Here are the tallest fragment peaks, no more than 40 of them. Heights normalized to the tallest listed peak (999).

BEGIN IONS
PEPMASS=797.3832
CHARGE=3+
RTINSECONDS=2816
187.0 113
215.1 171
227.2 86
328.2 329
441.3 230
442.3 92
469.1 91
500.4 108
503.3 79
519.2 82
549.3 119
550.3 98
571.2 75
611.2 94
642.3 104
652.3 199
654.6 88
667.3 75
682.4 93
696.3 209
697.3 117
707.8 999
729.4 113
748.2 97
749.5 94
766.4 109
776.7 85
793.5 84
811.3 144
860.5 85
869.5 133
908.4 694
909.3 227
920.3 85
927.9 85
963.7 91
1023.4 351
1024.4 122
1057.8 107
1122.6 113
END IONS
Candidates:
- DVLIVNPTSSNQVDPDFGESEK, 0.99
Modified residues: none | Molecular formula: C102H160N26O40 | Mass error: -0.3 ppm | Bonds covered: 9 of 21 | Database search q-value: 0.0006
Assignments:
* 549.3 = y5
* 696.3 = y6
* 811.3 = y7
* 908.4 = y8
* 1023.4 = y9
* 215.1 = b2
* 328.2 = b3
* 441.3 = b4
* 571.2 = b11 2+
* 503.3 = y9-H2O 2+
* 187.0 = a2
* 442.3 = b4 iso1
* 697.3 = y6 iso1
* 909.3 = y8 iso1
* 1024.4 = y9 iso1

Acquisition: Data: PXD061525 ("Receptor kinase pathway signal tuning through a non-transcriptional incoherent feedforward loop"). Organism of origin: Arabidopsis thaliana. Recorded for this sample: treatment: CLE45 peptide; material: roots; dose: 20 nM; time: 3 h treatment; extract: anti-GFP immunoprecipitate, gel lane 15-250 kDa. Proteolytic enzyme: trypsin. Spectra were acquired on Orbitrap Fusion. The fragment scans are low resolution (about ±0.5 m/z).